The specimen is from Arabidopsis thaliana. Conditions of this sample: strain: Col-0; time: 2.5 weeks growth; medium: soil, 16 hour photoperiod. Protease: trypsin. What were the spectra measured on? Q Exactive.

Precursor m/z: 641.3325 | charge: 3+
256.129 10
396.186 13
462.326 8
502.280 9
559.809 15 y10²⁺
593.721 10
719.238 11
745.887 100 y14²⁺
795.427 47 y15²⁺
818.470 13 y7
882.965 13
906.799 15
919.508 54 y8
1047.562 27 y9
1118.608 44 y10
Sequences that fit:
- ASSSVGESVAQTSEKDVLK: fairly confident, 90%
Formula: C79H136N22O33 | Matched intensity: 77% | Bond coverage: 6 of 18 | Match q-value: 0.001 | Protein match: Fe-S cluster assembly factor HCF101, chloroplastic (HCF101, Q6STH5) | Protein positions: 67-85 | Organism: Arabidopsis thaliana | Precursor neutral mass: 1920.976 Da | Order not shown by the fragments: A1-S4, G6-V9, S13-K19